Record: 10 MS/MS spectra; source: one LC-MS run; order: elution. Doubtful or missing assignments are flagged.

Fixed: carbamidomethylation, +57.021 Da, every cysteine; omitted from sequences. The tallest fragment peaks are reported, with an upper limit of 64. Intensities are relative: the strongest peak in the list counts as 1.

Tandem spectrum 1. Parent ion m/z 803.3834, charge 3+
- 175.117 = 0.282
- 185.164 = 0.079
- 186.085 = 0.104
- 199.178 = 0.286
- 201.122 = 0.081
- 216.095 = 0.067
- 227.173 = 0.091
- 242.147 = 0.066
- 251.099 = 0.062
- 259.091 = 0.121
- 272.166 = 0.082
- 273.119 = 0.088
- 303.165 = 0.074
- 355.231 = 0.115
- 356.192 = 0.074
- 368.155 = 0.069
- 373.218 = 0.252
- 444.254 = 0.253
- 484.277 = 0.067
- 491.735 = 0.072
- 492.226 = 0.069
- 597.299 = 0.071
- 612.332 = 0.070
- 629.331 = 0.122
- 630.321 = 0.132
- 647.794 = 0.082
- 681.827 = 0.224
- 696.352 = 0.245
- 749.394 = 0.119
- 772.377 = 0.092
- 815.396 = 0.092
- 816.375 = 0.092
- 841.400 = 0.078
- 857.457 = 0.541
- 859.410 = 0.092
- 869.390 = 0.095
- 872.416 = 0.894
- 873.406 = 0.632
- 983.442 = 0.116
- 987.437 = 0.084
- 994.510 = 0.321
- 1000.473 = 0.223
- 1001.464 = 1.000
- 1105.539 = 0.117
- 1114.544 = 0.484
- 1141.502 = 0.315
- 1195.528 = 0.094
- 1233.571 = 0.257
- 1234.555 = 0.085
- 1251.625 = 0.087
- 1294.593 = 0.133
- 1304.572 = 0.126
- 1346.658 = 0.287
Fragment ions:
y1 +R: 175.117
y3 +PT: 373.218
y4 +A: 444.254
y6 +GQ: 629.331
y8 +GE: 815.396
y9 +G: 872.416
y10 +Q(+0.98): 1001.464
y11 +I: 1114.544
b2 +EE: 259.091
b10: 1195.528
b11 +V: 1294.593
b11++: 647.794
y3-NH3: 356.192
y10-H2O: 983.442
y10-H2O++: 492.226
b6-H2O: 696.352
b7-H2O: 859.410
int. GQ: 186.085
Top candidate: EEVKEVYM(+15.99)GNVIQ(+0.98)GGEGQAPTR, unlikely; EEVKEVYM(+15.99)GNVIQGGEGQ(+0.98)APTR, unlikely

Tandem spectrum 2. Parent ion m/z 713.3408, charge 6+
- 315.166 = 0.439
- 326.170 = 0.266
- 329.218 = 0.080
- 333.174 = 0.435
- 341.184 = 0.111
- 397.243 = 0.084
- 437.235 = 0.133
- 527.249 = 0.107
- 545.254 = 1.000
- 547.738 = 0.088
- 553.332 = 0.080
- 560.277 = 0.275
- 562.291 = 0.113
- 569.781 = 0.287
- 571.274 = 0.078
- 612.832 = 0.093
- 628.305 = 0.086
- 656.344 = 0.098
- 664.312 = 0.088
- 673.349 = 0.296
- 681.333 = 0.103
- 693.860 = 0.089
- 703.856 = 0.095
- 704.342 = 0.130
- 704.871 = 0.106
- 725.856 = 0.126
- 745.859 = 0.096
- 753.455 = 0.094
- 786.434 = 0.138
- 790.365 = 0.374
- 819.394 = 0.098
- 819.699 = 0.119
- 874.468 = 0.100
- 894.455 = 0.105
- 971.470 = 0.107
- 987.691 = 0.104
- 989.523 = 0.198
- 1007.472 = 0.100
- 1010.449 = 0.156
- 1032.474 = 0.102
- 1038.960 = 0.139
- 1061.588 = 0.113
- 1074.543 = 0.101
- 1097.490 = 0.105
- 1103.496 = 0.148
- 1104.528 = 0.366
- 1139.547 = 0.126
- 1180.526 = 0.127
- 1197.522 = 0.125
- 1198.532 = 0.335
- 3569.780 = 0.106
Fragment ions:
y3 +EGK: 333.174
y5 +PD: 545.254
y6 +K: 673.349
y7 +L: 786.434
y8++ +S: 437.235
y13++: 725.856
y14++ +E: 790.365
y14+++: 527.249
y19++: 1038.960
y20++ +E: 1103.496
b3 +VTK: 329.218
b7: 753.455
y3-H2O: 315.166
y13-CH4SO++: 693.860
int. PDL: 326.170
Top candidate: VTKPDLVHQEAVDKEESYESSGEHESLTM(+15.99)ESLKPDEGK selected as M+1, probable
Formula: C180H285N47O71S

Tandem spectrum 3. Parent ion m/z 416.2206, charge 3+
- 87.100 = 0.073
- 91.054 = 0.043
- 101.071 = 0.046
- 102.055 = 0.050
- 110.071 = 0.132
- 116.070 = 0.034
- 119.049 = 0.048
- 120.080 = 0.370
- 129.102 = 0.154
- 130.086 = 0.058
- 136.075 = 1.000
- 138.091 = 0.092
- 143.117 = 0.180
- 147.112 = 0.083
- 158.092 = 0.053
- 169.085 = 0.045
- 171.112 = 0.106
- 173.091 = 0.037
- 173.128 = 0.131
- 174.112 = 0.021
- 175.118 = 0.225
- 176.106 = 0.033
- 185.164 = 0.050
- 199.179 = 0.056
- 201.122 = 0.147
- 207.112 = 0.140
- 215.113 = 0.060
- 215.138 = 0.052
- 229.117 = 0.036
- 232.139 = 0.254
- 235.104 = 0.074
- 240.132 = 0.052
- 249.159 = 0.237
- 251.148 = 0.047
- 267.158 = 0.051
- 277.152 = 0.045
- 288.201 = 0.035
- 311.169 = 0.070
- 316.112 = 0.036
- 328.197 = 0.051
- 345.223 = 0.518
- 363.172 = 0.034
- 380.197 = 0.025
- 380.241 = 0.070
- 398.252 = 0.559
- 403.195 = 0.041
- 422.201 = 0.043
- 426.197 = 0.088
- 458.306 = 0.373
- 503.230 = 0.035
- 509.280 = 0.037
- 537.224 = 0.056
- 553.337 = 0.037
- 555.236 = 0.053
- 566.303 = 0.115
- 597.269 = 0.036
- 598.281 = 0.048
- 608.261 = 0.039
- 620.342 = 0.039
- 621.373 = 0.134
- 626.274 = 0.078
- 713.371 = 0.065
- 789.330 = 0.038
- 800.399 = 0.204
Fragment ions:
y1 +R: 175.118
y2 +G: 232.139
y3 +I: 345.223
y4 +L: 458.306
y5 +Y: 621.373
b2 +Q(-17.03)K: 240.132
b3 +A: 311.169
b4 +D: 426.197
b5 +E: 555.236
b6 +A: 626.274
b7 +Y: 789.330
y1-NH3: 158.092
y2-NH3: 215.113
y3-NH3: 328.197
b5-H2O: 537.224
b6-H2O: 608.261
a6: 598.281
int. IG-CO: 143.117
int. IG: 171.112
int. AY-CO: 207.112
int. AY: 235.104
int. YL-CO: 249.159
int. YL: 277.152
int. ADE: 316.112
imm(E): 102.055
imm(Y): 136.075
Top candidate: Q(-17.03)KADEAYLIGR, likely

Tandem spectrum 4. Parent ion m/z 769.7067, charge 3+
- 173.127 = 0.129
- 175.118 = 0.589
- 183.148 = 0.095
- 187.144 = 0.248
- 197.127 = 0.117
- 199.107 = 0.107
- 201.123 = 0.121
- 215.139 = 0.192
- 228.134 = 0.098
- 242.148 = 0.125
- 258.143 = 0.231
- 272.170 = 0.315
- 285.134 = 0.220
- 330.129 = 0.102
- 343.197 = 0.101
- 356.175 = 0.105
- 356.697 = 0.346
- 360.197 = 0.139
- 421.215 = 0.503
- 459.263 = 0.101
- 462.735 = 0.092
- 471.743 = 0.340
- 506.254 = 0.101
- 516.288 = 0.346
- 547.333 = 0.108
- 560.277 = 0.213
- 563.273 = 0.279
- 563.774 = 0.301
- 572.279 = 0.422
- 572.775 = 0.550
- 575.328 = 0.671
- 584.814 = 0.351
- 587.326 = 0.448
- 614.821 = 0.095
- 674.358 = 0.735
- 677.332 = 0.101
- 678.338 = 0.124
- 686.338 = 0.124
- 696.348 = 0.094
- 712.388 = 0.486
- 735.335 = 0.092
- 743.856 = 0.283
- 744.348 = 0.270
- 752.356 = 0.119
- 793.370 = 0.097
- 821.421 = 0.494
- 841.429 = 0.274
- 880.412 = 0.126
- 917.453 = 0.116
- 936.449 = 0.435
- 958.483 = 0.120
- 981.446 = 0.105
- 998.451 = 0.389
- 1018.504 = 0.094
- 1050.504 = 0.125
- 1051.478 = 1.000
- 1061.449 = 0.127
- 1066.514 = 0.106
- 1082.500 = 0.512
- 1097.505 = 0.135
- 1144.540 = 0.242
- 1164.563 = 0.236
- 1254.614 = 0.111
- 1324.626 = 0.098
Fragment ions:
y1 +R: 175.118
y3 +AN: 360.197
y4 +V: 459.263
y5 +G: 516.288
y6 +A: 587.326
y7 +S: 674.358
y8 +F: 821.421
y9 +D: 936.449
y10 +N(+0.98): 1051.478
y11 +I: 1164.563
b5: 575.328
b6 +H: 712.388
b6++: 356.697
b7 +E: 841.429
b7++: 421.215
b8++ +T: 471.743
b10++ +SN: 572.279
b12++ +IN(+0.98): 686.338
b13++ +D: 743.856
b8-H2O++: 462.735
b9-H2O++: 506.254
b10-H2O++: 563.273
b12-H2O++: 677.332
b13-NH3++: 735.335
a5: 547.333
int. LT-CO: 187.144
int. LT-H2O: 197.127
int. LT: 215.139
int. NI: 228.134
int. FH: 285.134
b10-H2O++ isotope: 563.774
b10++ isotope: 572.775
Top candidate: RLTGFHETSNIN(+0.98)DFSAGVANR, probable; RLTGFHETSN(+0.98)INDFSAGVANR, unlikely
Formula: C98H151N31O34 | Precursor mass error: -2.5 ppm

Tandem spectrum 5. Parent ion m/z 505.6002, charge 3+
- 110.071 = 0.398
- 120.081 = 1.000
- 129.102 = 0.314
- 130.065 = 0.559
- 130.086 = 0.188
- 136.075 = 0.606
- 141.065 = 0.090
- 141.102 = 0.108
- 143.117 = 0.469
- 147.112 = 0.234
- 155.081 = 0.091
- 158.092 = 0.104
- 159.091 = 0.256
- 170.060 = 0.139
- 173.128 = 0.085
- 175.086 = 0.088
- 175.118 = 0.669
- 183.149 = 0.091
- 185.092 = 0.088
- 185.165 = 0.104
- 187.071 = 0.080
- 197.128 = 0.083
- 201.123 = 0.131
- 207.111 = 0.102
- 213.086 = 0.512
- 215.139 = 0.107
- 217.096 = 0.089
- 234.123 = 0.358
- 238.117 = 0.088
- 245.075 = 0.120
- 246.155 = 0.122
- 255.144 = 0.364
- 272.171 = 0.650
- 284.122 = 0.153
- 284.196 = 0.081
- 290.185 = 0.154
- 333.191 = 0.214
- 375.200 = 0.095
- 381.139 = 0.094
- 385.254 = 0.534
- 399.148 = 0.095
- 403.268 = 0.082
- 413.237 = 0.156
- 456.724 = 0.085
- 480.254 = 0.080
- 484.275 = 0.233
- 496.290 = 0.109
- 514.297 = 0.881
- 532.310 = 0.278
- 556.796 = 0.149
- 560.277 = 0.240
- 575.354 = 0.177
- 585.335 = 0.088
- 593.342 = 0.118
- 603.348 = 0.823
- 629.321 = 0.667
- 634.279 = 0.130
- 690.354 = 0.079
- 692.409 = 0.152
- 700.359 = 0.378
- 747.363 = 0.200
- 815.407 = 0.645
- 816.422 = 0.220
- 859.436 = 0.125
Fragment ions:
y1 +R: 175.118
y2 +P: 272.171
y3 +L: 385.254
y4 +E: 514.297
y5 +D: 629.321
y6 +A: 700.359
y8++ +PD: 456.724
b2 +FK(+14.02): 290.185
b3 +L: 403.268
b4 +E: 532.310
b5 +A: 603.348
y1-NH3: 158.092
y2-NH3: 255.144
y4-H2O: 496.290
b5-H2O: 585.335
a5: 575.354
int. PD-CO: 185.092
int. DA: 187.071
int. PD: 213.086
int. DE: 245.075
int. APD: 284.122
int. PDAD: 399.148
imm(F): 120.081
Top candidate: FK(+14.02)LEAPDADELPR, probable
Formula: C68H107N17O22 | Precursor mass error: +0.7 ppm

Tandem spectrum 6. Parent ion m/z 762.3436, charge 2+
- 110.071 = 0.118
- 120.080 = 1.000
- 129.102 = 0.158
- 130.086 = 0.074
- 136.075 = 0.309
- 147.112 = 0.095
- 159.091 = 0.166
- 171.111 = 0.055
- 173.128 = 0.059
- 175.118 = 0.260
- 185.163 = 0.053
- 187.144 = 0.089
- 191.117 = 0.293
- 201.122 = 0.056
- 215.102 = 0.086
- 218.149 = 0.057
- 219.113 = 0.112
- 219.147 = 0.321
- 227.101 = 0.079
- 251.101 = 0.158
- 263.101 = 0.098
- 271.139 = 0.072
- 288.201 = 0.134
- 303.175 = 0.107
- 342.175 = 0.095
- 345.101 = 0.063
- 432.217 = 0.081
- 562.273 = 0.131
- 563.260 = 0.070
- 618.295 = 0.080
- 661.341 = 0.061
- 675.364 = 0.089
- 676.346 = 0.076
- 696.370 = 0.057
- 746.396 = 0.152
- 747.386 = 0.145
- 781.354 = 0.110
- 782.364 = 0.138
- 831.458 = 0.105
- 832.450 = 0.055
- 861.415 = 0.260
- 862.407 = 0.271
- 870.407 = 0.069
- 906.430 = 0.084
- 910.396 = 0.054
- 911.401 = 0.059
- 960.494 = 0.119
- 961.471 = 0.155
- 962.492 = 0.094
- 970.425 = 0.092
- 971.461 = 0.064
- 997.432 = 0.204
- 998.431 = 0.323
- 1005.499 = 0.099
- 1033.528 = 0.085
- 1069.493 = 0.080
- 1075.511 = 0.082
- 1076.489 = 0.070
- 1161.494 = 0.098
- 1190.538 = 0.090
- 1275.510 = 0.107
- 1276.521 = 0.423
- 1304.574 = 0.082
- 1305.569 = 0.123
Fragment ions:
y1 +R: 175.118
y2 +L: 288.201
y4 +CN(+0.98): 563.260
y5 +L: 676.346
y6 +A: 747.386
y7 +D: 862.407
y8 +V: 961.471
y9 +D: 1076.489
y10 +N: 1190.538
y11 +D: 1305.569
b2 +AF: 219.113
a2: 191.117
int. DND: 345.101
imm(F): 120.080
Top candidate: AFDNDVDALCN(+0.98)LR, likely; AFDN(+0.98)DVDALCNLR, unlikely

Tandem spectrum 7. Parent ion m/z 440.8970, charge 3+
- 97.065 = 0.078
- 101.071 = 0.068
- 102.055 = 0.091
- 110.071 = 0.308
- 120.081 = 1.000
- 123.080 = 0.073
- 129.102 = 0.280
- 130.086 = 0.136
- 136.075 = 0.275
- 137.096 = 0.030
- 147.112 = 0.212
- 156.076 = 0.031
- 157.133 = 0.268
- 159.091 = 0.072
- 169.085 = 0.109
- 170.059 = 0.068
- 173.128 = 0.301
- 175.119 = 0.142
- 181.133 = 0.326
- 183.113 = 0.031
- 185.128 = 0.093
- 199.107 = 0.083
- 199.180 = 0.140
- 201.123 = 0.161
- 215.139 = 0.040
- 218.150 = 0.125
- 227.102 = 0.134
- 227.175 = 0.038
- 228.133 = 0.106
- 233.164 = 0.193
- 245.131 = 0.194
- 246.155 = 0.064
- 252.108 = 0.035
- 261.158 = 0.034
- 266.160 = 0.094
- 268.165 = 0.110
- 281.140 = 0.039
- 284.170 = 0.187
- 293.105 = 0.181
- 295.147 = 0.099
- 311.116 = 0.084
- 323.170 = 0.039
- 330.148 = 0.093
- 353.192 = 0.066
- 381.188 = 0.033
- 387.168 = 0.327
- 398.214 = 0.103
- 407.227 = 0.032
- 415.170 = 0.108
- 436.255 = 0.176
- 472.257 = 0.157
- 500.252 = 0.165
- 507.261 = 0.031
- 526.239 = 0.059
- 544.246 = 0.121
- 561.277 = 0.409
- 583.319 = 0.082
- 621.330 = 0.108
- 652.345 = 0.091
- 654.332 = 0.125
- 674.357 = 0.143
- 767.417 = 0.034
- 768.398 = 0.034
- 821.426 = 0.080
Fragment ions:
y1 +K: 147.112
y2 +H: 284.170
y3 +N: 398.214
y4 +Y: 561.277
y4++: 281.140
y5 +I: 674.357
y6 +F: 821.426
b3 +(+27.99)-MIG: 330.148
b4 +G: 387.168
b5 +L: 500.252
y1-H2O: 129.102
y1-NH3: 130.086
y2-H2O: 266.160
y3-NH3: 381.188
y4-NH3: 544.246
a2: 245.131
a5: 472.257
int. IGG: 228.133
int. LF-CO: 233.164
int. NH: 252.108
int. LF: 261.158
int. YNH: 415.170
imm(H): 110.071
imm(F): 120.081
imm(Y): 136.075
Top candidate: (+27.99)-MIGGLFIYNHK, probable
Formula: C62H93N15O15S | Precursor mass error: -0.3 ppm

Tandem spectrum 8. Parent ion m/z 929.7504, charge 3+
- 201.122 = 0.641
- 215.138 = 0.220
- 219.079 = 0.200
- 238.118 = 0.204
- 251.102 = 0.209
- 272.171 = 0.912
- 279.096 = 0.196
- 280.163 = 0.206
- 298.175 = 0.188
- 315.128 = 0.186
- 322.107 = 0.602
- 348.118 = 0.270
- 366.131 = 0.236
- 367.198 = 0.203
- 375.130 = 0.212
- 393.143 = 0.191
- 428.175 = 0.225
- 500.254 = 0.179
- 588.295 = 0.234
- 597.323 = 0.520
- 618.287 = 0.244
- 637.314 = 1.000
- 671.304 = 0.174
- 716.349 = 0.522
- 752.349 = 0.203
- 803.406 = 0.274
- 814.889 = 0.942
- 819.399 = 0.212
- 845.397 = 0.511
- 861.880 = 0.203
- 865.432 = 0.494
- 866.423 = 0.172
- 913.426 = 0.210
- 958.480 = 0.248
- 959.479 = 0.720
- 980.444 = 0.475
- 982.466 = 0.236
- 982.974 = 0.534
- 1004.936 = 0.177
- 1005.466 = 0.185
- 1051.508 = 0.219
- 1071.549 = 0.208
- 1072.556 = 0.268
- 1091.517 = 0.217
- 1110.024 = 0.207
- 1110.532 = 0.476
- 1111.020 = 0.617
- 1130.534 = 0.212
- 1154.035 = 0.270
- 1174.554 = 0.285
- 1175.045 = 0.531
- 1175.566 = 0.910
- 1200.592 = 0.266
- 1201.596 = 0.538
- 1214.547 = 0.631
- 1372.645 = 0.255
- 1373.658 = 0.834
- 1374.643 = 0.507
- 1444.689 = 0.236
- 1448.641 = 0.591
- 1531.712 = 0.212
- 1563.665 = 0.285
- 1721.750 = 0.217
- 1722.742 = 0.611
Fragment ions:
y4: 500.254
y5 +H: 637.314
y6 +D: 752.349
y7 +I: 865.432
y8 +D: 980.444
y9 +A: 1051.508
y10 +Y: 1214.547
y12 +SF: 1448.641
y13 +D: 1563.665
y15 +SA: 1721.750
y18++ +SSI: 1004.936
y20++ +PI: 1110.024
b3 +SSM(+15.99): 322.107
b4 +A: 393.143
b4-H2O: 375.130
int. SPI-H2O: 280.163
int. SPI: 298.175
y20++ isotope: 1110.532
y15 isotope: 1722.742
Top candidate: SSM(+15.99)ASSPISSISADSFYADIDHHTSR selected as M+2, confident
Formula: C116H177N33O45S

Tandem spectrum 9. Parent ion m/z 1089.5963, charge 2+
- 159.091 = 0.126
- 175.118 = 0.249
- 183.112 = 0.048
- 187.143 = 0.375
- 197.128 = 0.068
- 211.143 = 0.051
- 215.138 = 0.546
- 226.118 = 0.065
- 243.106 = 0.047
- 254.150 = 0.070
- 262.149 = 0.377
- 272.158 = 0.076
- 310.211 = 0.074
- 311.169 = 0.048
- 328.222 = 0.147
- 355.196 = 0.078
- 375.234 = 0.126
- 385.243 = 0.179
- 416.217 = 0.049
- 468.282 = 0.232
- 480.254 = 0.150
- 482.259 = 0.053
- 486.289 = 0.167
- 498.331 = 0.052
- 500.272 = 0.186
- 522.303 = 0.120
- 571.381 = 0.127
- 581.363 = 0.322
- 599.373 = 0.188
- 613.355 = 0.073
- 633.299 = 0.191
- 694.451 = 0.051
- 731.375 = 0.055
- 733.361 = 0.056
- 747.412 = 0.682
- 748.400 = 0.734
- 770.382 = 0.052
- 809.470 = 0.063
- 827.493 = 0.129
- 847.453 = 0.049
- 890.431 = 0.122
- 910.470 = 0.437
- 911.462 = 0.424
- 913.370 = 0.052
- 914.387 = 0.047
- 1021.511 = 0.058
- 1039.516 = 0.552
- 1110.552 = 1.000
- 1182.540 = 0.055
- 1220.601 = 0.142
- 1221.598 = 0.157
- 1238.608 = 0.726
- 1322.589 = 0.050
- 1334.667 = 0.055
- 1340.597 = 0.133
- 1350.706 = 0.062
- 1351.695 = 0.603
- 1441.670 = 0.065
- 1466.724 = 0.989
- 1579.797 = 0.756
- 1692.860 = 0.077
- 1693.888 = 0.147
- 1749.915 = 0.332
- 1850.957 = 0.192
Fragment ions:
y1 +R: 175.118
y2 +S: 262.149
y3 +I: 375.234
y4 +F: 522.303
y6 +PQ(+0.98): 748.400
y7 +Y: 911.462
y8 +Q: 1039.516
y9 +A: 1110.552
y10 +Q: 1238.608
y11 +L: 1351.695
y12 +D: 1466.724
y13 +L: 1579.797
y15 +GL: 1749.915
y16 +T: 1850.957
b2 +TL: 215.138
b3 +L: 328.222
b5 +TG: 486.289
b6 +L: 599.373
b8 +LD: 827.493
y6-NH3: 731.375
y8-H2O: 1021.511
y10-H2O: 1220.601
y10-NH3: 1221.598
y11-NH3: 1334.667
b2-H2O: 197.128
b3-H2O: 310.211
b5-H2O: 468.282
b6-H2O: 581.363
b7-H2O: 694.451
b8-H2O: 809.470
a2: 187.143
a6: 571.381
int. LTG-H2O: 254.150
int. LTG: 272.158
int. LLTG: 385.243
Top candidate: TLLTGLLDLQAQYPQ(+0.98)FISR, likely; TLLTGLLDLQAQ(+0.98)YPQFISR, unlikely

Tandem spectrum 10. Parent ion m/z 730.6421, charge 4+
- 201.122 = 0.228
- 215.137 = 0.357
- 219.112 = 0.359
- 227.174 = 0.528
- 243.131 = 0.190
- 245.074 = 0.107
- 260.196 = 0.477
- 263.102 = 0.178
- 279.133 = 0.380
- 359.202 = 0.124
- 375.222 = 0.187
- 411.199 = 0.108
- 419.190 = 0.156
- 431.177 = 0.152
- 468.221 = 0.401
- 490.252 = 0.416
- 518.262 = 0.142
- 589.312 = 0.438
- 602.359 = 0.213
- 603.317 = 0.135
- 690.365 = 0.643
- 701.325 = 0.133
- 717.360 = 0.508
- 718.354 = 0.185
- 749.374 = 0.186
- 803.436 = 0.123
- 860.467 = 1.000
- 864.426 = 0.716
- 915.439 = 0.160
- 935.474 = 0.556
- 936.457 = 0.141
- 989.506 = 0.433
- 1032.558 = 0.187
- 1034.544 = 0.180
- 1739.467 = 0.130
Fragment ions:
y2 +IK: 260.196
y3 +D: 375.222
y4 +D: 490.252
y5 +V: 589.312
y6 +T: 690.365
y7 +L: 803.436
y8 +G: 860.467
y9 +E: 989.506
b4: 419.190
b5 +V: 518.262
int. TVDD: 431.177
Top candidate: GVFDVDKKN(+0.98)GLTLIELWEGLTVDDIK selected as M+1, likely; GVFDVDKKNGLTLIELWEGLTVDDIK selected as M+2, unlikely

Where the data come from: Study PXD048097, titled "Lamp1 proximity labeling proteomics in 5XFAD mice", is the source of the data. The material is from Mus musculus. Experimental condition: treatment: proximity labeling with Lamp1 bait. The protease here was trypsin. Mass spectrometer: Q Exactive. Fragmentation method: HCD.